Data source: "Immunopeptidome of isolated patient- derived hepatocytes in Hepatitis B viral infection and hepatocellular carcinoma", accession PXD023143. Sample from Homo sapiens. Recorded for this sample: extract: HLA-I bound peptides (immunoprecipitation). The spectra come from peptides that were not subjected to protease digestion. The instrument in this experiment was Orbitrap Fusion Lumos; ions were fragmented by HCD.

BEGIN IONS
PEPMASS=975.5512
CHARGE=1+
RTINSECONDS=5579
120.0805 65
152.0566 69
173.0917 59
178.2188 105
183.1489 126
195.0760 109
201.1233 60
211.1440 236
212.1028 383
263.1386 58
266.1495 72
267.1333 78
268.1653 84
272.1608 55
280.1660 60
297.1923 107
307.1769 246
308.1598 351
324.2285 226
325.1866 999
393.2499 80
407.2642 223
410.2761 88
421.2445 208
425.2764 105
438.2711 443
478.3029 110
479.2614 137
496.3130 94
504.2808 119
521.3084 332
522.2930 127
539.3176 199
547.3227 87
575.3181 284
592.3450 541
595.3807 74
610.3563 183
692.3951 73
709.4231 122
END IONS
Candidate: NPLLTAVTF (prob. 0.99)
Formula: C46H74N10O13; Precursor error: +0.2 ppm; Share of listed intensity explained: 69%; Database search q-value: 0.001; Protein match: Inter-alpha-trypsin inhibitor heavy chain H4 (ITIH4, Q14624); Protein positions: 459-467; Organism: Homo sapiens; Precursor neutral mass: 974.544 Da; Order not shown by the fragments: N1-P2, T8-F9
Fragment matches: b3 = 325.19, b6-H2O = 592.35, b4 = 438.27, b2 = 212.10, b5-H2O = 521.31, int(PL) = 211.14, int(PLL) = 324.23, b4-NH3 = 421.24, b5 = 539.32, b6 = 610.36, b5-NH3 = 522.29, int(PL-CO) = 183.15, b7 = 709.42, a3 = 297.19, int(PLLT) = 425.28, int(PLLTA) = 496.31, a4 = 410.28, y2 = 267.13, int(PLLTAV) = 595.38, b7-NH3 = 692.40, F immonium = 120.08, int(VT) = 201.12, int(TA) = 173.09, int(TAV) = 272.16